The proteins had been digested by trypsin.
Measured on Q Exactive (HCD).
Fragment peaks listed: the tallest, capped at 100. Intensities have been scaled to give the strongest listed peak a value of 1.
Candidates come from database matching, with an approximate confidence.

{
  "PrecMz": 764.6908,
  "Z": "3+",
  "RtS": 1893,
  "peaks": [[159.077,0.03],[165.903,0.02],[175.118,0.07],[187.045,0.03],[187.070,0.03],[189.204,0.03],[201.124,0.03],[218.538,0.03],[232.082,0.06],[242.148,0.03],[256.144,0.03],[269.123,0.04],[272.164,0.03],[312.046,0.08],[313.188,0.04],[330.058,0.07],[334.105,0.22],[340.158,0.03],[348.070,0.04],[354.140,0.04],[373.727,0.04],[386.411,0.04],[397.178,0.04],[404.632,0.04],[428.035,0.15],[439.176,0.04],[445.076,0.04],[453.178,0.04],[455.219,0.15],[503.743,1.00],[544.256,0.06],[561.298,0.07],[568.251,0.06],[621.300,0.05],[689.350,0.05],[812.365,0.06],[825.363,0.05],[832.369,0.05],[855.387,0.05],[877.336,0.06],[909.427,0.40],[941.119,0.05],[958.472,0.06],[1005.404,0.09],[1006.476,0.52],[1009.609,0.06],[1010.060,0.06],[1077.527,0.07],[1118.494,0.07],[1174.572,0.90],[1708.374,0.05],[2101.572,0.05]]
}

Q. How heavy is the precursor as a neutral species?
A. That works out to 2291.051 Da: (m/z − 1.00728) × 3.

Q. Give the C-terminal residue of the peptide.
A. Arginine (R)

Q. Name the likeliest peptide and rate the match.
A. GEM[+15.9949]FGPGNAQLPAPPMLMFDR
How sure: 0.99

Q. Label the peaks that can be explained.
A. 159.08 a2, 175.12 y1, 187.07 b2, 242.15 int(QL), 269.12 int(PGN), 313.19 int(AQL), 334.11 b3, 340.16 int(PGNA), 455.22 y7++, 503.74 y8++, 568.25 y4, 812.37 y6, 877.34 b9, 909.43 y7, 1005.40 b10, 1006.48 y8, 1077.53 y9, 1118.49 b11, 1174.57 y10